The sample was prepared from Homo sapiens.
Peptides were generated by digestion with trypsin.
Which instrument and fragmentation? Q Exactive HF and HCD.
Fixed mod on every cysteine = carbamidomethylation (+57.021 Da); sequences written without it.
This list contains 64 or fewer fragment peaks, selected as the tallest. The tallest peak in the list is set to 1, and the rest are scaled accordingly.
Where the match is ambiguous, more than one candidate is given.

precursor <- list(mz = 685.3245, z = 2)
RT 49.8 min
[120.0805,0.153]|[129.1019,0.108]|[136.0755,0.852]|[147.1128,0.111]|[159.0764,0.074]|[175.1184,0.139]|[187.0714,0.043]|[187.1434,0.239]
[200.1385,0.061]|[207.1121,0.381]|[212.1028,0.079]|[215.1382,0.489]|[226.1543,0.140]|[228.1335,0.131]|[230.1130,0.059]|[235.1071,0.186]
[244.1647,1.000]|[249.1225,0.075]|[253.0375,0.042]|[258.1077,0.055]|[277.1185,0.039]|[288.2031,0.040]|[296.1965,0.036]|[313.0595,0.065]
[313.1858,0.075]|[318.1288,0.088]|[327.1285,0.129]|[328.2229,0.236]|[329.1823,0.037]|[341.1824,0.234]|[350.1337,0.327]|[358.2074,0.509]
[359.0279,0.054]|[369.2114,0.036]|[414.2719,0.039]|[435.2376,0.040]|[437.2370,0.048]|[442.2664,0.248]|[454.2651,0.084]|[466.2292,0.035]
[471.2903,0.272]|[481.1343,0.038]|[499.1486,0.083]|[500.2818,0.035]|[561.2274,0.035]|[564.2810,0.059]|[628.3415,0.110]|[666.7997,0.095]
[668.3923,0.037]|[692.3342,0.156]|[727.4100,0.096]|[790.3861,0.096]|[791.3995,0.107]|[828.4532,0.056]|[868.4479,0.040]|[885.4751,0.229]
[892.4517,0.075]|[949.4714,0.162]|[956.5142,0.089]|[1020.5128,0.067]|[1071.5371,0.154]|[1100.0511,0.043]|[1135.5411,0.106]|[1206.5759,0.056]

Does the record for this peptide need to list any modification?
Yes. Mods: oxidation on M10.

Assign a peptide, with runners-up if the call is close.
1) YADAGTVQEM(ox)LR - 0.99

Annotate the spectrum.
175.1184: y1, 288.2031: y2, 435.2376: y3, 564.2810: y4, 692.3342: y5, 791.3995: y6, 892.4517: y7, 949.4714: y8, 1020.5128: y9, 1135.5411: y10, 1206.5759: y11, 235.1071: b2, 350.1337: b3, 500.2818: y4-CH4SO, 628.3415: y5-CH4SO, 727.4100: y6-CH4SO, 828.4532: y7-CH4SO, 885.4751: y8-CH4SO, 466.2292: y8-H2O++, 956.5142: y9-CH4SO, 1071.5371: y10-CH4SO, 561.2274: b6-H2O, 207.1121: a2, 212.1028: internal AGT-H2O, 230.1130: internal AGT, 258.1077: internal ADA, 329.1823: internal TVQ, 136.0755: immonium Y